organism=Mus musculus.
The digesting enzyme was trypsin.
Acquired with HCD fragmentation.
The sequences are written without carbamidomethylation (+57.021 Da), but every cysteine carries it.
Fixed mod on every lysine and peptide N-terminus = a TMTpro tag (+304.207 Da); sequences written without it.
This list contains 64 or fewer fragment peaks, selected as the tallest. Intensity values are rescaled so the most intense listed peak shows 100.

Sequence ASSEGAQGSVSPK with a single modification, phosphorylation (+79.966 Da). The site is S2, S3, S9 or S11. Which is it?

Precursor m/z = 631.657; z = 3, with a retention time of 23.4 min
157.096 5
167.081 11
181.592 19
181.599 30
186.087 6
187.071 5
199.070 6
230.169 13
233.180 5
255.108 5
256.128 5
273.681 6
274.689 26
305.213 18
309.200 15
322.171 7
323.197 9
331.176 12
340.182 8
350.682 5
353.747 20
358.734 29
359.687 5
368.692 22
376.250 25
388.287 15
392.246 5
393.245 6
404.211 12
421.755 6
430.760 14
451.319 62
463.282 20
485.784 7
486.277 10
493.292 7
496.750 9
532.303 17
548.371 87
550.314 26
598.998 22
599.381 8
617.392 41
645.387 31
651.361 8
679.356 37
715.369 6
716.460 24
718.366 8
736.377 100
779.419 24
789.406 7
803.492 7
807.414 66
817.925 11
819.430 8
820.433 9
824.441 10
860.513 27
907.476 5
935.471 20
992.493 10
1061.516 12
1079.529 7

Result: site S11, ASSEGAQGSVS[Phospho]PK. The signal assigned to y3 at 715.369 and b9 at 1079.529 is compatible with S11 and not with S9. Localization to S11 is in line with b4 at 679.356, b5 at 736.377 and b6 at 807.414; localization to S3 is not. The ion evidence from b4 at 679.356, b5 at 736.377 and b6 at 807.414 matches a modified S11 and not a modification on S2.

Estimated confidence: secure
Fragment annotation:
* 186.087 = internal-QG
* 187.071 = internal-EG
* 274.689 = y2^2
* 305.213 = intact tag
* 309.200 = y3-H3PO4^2
* 358.734 = y4-H3PO4^2
* 376.250 = b1
* 430.760 = y6-H3PO4^2
* 451.319 = y1
* 463.282 = b2
* 532.303 = b3-H2O
* 548.371 = y2
* 550.314 = b3
* 598.998 = precursor-H3PO4^3
* 617.392 = y3-H3PO4
* 651.361 = a4
* 679.356 = b4
* 715.369 = y3
* 716.460 = y4-H3PO4
* 718.366 = b5-H2O
* 736.377 = b5
* 779.419 = a6
* 789.406 = b6-H2O
* 803.492 = y5-H3PO4
* 807.414 = b6
* 860.513 = y6-H3PO4
* 907.476 = a7
* 935.471 = b7
* 992.493 = b8
* 1061.516 = b9-H2O
* 1079.529 = b9